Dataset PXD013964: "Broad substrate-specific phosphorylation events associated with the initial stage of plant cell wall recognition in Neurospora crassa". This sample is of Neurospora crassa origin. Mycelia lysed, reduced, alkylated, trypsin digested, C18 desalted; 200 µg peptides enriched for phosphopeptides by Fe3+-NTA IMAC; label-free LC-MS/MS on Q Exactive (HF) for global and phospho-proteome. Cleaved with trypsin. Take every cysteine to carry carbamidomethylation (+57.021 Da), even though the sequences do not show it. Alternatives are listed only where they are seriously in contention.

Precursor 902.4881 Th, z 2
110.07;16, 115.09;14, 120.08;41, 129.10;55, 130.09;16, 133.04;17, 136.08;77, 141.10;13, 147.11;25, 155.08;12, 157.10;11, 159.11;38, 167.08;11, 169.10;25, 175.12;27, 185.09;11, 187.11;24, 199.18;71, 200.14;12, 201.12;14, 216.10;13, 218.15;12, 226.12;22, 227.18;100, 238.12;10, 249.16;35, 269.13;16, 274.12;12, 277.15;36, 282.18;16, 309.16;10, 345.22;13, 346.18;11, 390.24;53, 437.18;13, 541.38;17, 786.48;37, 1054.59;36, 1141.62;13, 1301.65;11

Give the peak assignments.
y(1) = 147.11 | y(2) = 218.15 | y(8) = 786.48 | y(11) = 1054.59 | y(12) = 1141.62 | y(13) = 1301.65 | b(2) = 227.18 | b(3) = 390.24 | y(1)-H2O = 129.10 | y(1)-NH3 = 130.09 | y(2)-H2O = 200.14 | y(2)-NH3 = 201.12 | a(2) = 199.18 | int PG = 155.08 | int SP-CO = 157.10 | int SP-H2O = 167.08 | int SP = 185.09 | int IY-CO = 249.16 | int PGN = 269.13 | int LC = 274.12 | int IY = 277.15 | int YLC = 437.18 | immonium C(cam) = 133.04 | immonium Y = 136.08

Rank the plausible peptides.
IIYLCSPGNPTGSLLAK [0.99]

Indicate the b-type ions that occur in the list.
b2 and b3.

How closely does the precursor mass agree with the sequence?
The calculated m/z equals 902.4873; accordingly, the error equals +0.9 ppm.

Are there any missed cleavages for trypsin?
No site was missed.

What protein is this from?
histidinol-phosphate transaminase (NCU06360, Q7S9U6), residues 177 to 193.